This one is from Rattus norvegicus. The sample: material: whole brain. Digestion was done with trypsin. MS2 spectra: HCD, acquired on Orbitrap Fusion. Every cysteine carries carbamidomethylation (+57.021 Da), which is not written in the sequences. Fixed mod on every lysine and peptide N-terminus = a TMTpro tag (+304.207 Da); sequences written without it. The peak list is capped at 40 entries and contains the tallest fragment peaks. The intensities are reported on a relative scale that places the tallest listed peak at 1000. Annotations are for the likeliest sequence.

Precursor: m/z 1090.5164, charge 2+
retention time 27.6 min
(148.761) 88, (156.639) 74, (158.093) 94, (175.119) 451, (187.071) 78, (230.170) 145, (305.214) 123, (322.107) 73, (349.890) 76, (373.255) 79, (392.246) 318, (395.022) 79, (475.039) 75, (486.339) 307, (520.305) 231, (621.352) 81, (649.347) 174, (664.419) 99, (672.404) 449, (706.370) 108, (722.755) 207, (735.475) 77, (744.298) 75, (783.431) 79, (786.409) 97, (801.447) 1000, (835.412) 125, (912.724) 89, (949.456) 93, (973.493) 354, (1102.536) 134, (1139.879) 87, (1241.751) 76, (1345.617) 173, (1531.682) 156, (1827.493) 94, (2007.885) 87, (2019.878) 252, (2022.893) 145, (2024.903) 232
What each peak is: y1-NH3+ = 158.093 | y1+ = 175.119 | int EG = 187.071 | cleaved tag = 305.214 | y3+ = 373.255 | b1+ = 392.246 | y4+ = 486.339 | b2+ = 520.305 | a3+ = 621.352 | b3+ = 649.347 | y6+ = 672.404 | b4+ = 706.370 | y7-H2O+ = 783.431 | y7+ = 801.447 | b5+ = 835.412 | b6+ = 949.456 | y9+ = 973.493 | y10+ = 1102.536 | y12+ = 1345.617 | y14+ = 1531.682
Peptide: SQEGENEEGDEGELVVR
Confidence: 99%
Modifications: only the fixed ones
Molecular formula: C82[13C]7H143N23[15N]2O38
Monoisotopic mass: 2179.0201 Da
Precursor error: -0.9 ppm
Explained intensity: 67%
Backbone bonds with an ion: 13 of 16
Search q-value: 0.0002
Protein match: Phosphatidylinositol 3,4,5-trisphosphate 5-phosphatase 1 (Inpp5d, P97573)
Residues: 765-781
Observed mass: 2179.018 Da
Residues whose order the peaks leave open: G9-D10, G12-E13